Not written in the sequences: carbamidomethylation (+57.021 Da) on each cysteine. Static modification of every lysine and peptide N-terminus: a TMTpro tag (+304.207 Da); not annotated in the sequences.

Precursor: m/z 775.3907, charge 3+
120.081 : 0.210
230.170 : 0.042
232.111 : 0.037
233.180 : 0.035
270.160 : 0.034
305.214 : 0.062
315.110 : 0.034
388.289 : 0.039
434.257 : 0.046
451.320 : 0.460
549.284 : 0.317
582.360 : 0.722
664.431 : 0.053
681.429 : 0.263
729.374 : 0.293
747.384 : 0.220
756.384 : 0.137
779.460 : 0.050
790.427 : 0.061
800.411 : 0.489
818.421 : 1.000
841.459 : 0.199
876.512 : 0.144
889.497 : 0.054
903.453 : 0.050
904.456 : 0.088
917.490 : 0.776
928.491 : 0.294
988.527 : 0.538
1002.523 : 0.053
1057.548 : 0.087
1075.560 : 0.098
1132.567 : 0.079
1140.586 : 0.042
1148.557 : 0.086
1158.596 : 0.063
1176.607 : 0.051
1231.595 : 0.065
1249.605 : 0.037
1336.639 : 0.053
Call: EDPTAVACTFSCVMK
Est. probability: 0.99
Molecular formula: C87[13C]14H164N20[15N]4O31S3; Calculated monoisotopic mass: 2323.1508 Da; Error: -0.2 ppm; Species: Rattus norvegicus; Stretches of unproven order: P3-T4
Ion assignments: imm F = 120.081, whole tag = 305.214, b1 = 434.257, y1 = 451.320, b2 = 549.284, y2 = 582.360, y3 = 681.429, b4-H2O = 729.374, b4 = 747.384, a5 = 790.427, b5-H2O = 800.411, b5 = 818.421, y4 = 841.459, a6 = 889.497, b6 = 917.490, y5 = 928.491, b7 = 988.527, y6-H2O = 1057.548, y6 = 1075.560, b8 = 1148.557, y7-H2O = 1158.596, y7 = 1176.607, b9-H2O = 1231.595, b9 = 1249.605, y8 = 1336.639

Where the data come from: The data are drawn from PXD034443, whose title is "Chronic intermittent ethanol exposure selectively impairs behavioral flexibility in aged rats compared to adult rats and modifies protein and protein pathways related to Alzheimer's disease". Derived from Rattus norvegicus. Digestion of the proteins employed trypsin. The instrument in this experiment was Q Exactive HF.